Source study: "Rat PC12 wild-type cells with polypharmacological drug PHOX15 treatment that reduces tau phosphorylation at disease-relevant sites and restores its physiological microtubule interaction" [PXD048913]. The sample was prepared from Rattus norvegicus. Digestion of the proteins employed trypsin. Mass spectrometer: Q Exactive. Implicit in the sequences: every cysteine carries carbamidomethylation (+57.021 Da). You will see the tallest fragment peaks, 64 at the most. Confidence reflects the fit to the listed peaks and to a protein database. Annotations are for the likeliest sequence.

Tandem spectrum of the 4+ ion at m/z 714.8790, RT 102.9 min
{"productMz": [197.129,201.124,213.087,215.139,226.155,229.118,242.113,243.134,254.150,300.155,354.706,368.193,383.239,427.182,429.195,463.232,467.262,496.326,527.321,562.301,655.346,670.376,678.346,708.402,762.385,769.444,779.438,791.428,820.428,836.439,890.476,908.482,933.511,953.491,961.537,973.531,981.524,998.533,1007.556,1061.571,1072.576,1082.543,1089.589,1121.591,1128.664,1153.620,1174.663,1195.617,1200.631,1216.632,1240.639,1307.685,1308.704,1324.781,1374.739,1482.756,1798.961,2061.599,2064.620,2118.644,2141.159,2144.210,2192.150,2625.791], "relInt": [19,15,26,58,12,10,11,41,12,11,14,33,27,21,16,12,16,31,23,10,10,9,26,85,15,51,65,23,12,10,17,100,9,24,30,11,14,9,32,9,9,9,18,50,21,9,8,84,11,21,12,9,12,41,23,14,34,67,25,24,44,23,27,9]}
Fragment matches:
y8 908.482
y6 708.402
b11 1195.617
y7 779.438
a2 215.139
b7 769.444
y10 1121.591
b2 243.134
internal PGVN 368.193
y9 1007.556
y4 496.326
y3 383.239
internal PD 213.087
y13 1374.739
internal PDVD 427.182
internal VP 197.129
y8-H2O 890.476
b4 429.195
internal PGVNV 467.262
internal IS 201.124
y6²⁺ 354.706
b14 1482.756
b9 981.524
internal PGV 254.150
internal PDIH 463.232
b12 1308.704
internal SPG 242.113
b3 300.155
internal PDIHV 562.301
internal DI 229.118
y25²⁺ 1307.685
b6 670.376
Putative peptide: LEGEIKVPDVDISSPGVNVEAPDIHVK, 99%
Intensity explained: 60%; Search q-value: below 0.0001; Stretches of unproven order: L1-E2, I5-K6, P8-D9, V10-D11, P15-V17, P22-D23, H25-K27
Apparently also in the isolation window: LVQQGLLTADMLK (2+), giving y6 678.346, y7 791.428, y9 961.537, y10 1089.589